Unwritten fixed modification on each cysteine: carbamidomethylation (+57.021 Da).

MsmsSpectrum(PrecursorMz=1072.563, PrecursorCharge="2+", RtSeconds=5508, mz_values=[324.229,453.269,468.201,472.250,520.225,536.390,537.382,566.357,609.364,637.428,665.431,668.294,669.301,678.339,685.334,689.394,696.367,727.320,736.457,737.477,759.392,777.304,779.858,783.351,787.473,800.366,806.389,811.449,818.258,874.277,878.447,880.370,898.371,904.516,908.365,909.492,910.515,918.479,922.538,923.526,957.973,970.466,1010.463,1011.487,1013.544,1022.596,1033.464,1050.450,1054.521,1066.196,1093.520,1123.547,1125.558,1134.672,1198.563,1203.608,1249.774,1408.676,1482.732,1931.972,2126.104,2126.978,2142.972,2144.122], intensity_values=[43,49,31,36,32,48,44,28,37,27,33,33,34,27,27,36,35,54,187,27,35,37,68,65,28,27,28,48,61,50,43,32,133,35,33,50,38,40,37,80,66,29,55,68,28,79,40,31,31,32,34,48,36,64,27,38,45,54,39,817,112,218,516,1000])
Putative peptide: LVPLLEAGDIIIDGGNSEYR
Certainty: 90%
Chemical formula: C95H154N24O32; Theoretical neutral mass: 2143.1161 Da; Bond coverage: 7 of 19; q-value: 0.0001; Residues the ladder does not order: L1-V2, P3-L5, G8-I10, I12-G15, N16-R20
What each peak is:
* 668.294 = y(5)
* 1010.463 = y(9)
* 1123.547 = y(10)
* 1408.676 = y(13)
* 1931.972 = y(18)
* 536.390 = b(5)
* 665.431 = b(6)
* 736.457 = b(7)
* 1134.672 = b(11)
* 957.973 = y(18)-NH3++
* 637.428 = a(6)
* 2144.122 = prec
* 324.229 = PLL internal
* 453.269 = PLLE internal

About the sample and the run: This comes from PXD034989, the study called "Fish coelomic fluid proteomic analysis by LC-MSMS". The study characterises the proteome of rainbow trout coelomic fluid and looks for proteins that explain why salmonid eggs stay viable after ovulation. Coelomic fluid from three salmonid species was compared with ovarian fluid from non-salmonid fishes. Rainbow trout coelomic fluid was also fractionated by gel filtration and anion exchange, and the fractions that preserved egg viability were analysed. Digestion: trypsin. Mass spectrometer used: timsTOF Pro.